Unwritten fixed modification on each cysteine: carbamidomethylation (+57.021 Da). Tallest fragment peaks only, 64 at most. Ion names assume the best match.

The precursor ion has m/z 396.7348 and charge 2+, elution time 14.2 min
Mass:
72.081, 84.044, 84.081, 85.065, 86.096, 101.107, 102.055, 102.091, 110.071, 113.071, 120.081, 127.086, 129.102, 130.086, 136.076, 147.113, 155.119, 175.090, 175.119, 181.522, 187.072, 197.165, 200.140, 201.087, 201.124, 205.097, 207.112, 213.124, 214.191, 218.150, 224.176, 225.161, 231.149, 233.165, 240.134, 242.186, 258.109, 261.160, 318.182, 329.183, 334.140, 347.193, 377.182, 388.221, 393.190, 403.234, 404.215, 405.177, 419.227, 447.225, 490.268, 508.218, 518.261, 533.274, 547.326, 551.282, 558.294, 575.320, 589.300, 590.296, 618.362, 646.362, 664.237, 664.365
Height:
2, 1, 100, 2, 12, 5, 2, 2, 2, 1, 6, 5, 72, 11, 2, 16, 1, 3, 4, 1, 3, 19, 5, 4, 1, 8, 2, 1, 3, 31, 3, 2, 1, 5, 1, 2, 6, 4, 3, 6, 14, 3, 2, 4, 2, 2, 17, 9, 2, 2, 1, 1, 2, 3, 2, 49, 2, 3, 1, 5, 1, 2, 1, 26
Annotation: y1 +K (147.11), y2 +A (218.15), y3 +E (347.19), y4 +G (404.22), y5 +F (551.28), y6 +I (664.37), b2 +KI (242.19), b5 +FGE (575.32), b6 +A (646.36), y1-H2O (129.10), y1-NH3 (130.09), y2-H2O (200.14), y2-NH3 (201.12), y3-H2O (329.18), y5-H2O (533.27), b2-H2O (224.18), b2-NH3 (225.16), b5-NH3 (558.29), a1 (101.11), a2 (214.19), a5 (547.33), a6 (618.36), p-NH3^2+ (388.22), int(GE) (187.07), int(EA) (201.09), int(FG) (205.10), int(IF-CO) (233.17), int(GEA) (258.11), int(IF) (261.16), int(IFG) (318.18), int(FGE) (334.14), int(FGEA) (405.18), int(IFGE) (447.23), E-H2O immonium (84.04), K-NH3 immonium (84.08), L/I immonium (86.10), E immonium (102.06), F immonium (120.08)
Peptide matches:
#1 KIFGEAK [very strong, 99%]
Formula: C37H61N9O10
Theoretical neutral mass: 791.4541 Da
Intensity explained: 87%
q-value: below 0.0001
Organism: Toxoplasma gondii
Precursor neutral mass: 791.455 Da
Residues the ladder does not order: none

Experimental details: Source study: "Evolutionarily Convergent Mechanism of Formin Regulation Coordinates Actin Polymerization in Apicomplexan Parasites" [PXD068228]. The sample material stems from Toxoplasma gondii ME49. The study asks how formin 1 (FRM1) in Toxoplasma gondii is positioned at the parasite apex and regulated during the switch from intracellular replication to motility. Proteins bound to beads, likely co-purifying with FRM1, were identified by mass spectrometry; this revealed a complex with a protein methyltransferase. Conditions of this sample: strain: ME49; extract: in-gel tryptic digest. The digest was prepared with trypsin. The mass spectrometer was Orbitrap Eclipse.